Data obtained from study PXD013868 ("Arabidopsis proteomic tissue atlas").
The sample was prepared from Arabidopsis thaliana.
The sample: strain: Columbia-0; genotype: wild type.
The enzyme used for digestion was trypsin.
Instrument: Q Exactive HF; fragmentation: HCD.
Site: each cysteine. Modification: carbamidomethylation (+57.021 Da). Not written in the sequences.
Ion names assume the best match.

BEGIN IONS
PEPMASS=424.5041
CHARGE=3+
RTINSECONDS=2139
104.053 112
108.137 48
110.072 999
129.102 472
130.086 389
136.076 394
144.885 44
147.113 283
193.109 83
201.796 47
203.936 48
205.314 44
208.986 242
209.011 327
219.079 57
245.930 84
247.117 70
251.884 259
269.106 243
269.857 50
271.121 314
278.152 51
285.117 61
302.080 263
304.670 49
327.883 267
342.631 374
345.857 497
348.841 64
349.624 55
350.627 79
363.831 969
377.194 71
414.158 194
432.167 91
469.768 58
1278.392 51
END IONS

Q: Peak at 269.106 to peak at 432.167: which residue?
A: A residue mass of 163.063, that of tyrosine (Y), matches the observed gap of 163.061.

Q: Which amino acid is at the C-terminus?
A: K (lysine).

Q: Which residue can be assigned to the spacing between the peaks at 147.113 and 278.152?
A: Gap: 131.039 | Match: methionine (M) | Residue mass: 131.040

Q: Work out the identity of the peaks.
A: 147.113 y1 | 278.152 y2 | 269.106 b2 | 432.167 b3 | 285.117 b4 2+ | 342.631 b5 2+ | 129.102 y1-H2O | 130.086 y1-NH3 | 414.158 b3-H2O | 104.053 imm. M | 110.072 imm. H | 136.076 imm. Y

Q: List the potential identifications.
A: HMYHDM[Oxidation]YMK - highly likely